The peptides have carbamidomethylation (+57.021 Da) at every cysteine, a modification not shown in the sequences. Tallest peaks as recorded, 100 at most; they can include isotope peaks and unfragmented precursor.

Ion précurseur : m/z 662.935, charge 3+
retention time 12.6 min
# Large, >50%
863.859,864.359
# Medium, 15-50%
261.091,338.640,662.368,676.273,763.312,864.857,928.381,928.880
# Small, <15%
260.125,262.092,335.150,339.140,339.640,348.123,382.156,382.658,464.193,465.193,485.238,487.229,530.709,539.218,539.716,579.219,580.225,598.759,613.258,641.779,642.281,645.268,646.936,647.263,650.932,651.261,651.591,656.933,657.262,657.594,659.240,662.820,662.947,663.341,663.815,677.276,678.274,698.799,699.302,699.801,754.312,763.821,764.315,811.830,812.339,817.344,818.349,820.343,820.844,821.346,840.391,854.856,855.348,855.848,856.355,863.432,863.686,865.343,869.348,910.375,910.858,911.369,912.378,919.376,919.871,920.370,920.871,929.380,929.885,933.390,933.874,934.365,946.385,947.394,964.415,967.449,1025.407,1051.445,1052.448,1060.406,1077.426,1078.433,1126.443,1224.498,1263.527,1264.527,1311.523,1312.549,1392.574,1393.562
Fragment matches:
335.150: y2 +CR
464.193: y3 +E
579.219: y4 +D
676.273: y5 +P
338.640: y5++
763.312: y6 +S
382.156: y6++
910.375: y7 +F
1025.407: y8 +D
1126.443: y9 +T
641.779: y10++ +R
698.799: y11++ +N
820.343: y13++ +NE
863.859: y14++ +S
928.381: y15++ +E
261.091: b2 +ME
348.123: b3 +S
1077.426: b9
539.218: b9++
1224.498: b10 +F
1311.523: b11 +S
659.240: y5-NH3
754.312: y12-H2O++
811.830: y13-NH3++
854.856: y14-H2O++
855.348: y14-NH3++
919.376: y15-H2O++
1060.406: b9-NH3
530.709: b9-NH3++
656.933: p-H2O+++
487.229: NRTD internal
262.092: b2 iso1
339.140: y5++ iso1
339.640: y5++ iso2
382.658: y6++ iso1
465.193: y3 iso1
539.716: b9++ iso1
580.225: y4 iso1
642.281: y10++ iso1
657.262: p-H2O+++ iso1
657.594: p-H2O+++ iso2
677.276: y5 iso1
678.274: y5 iso2
699.302: y11++ iso1
699.801: y11++ iso2
764.315: y6 iso1
812.339: y13-NH3++ iso1
820.844: y13++ iso1
821.346: y13++ iso2
855.848: y14-NH3++ iso1
856.355: y14-NH3++ iso2
864.359: y14++ iso1
864.857: y14++ iso2
919.871: y15-H2O++ iso1
920.370: y15-H2O++ iso2
920.871: y15-H2O++ iso3
928.880: y15++ iso1
929.380: y15++ iso2
929.885: y15++ iso3
1078.433: b9 iso1
Top candidate: MESNENRTDFSPDECR [99%]
Mods: only the fixed ones
Formula: C77H119N25O33S2
Monoisotopic mass: 1985.7844 Da
Cleavages seen: 13 of 15
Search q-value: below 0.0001
Species: Myxococcus xanthus

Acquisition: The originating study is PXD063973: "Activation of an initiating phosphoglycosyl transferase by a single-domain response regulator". In terms of species, the sample is from Myxococcus xanthus DK 1622. Recorded for this sample: strain: DK1622 background; material: cells. The proteins were cleaved with trypsin. Instrument = Orbitrap Exploris 480; fragmentation = HCD.